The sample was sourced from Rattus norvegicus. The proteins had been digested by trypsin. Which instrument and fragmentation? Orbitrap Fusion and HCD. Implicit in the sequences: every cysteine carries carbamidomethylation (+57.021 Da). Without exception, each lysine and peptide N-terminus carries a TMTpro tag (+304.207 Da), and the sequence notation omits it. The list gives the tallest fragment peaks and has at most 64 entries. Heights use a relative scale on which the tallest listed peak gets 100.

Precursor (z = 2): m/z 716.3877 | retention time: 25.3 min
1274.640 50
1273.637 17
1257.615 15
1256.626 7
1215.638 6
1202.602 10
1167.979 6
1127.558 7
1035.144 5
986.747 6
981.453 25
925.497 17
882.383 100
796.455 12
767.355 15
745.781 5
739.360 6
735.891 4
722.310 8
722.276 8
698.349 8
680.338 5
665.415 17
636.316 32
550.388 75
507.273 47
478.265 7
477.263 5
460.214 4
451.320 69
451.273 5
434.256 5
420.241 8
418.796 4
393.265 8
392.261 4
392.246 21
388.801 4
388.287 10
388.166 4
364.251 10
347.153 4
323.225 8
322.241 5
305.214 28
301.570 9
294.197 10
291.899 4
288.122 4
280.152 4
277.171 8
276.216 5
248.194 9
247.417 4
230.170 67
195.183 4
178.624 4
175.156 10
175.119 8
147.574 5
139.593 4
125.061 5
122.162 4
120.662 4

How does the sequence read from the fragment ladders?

The neutral mass of the precursor (m/z 716.3877, 2+) is 1430.761 Da.

For the y series, read from the C-terminus and start from water plus a proton (19.018):
y1 451.320: +432.302 = K(+304.21)
y2 550.388: +99.068 = V
y3 665.415: +115.027 = D
y4 796.455: +131.040 = M
y5 925.497: +129.042 = E
Final y -> MH+: 506.27 = possibly A + M, or D + S, after taking off the terminal +304.21 (order not shown)

b series read N-terminus first; origin at a proton (1.007):
b1 392.246: +391.239 = S with the terminal +304.21
b2 507.273: +115.027 = D
b3 636.316: +129.043 = E
b4 767.355: +131.039 = M
b5 882.383: +115.028 = D
b6 981.453: +99.070 = V
Beyond the last b ion, up to the whole peptide (MH+, less water): 432.30 = K(+304.21)

Spectrum assigned to SDEMDVK (calc. 1430.757 Da).

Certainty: confident
Fragment ions: 305.21: whole tag; 364.25: a1; 392.25: b1; 451.32: y1; 507.27: b2; 550.39: y2; 636.32: b3; 665.42: y3; 739.36: a4; 767.36: b4; 796.46: y4; 882.38: b5; 925.50: y5; 981.45: b6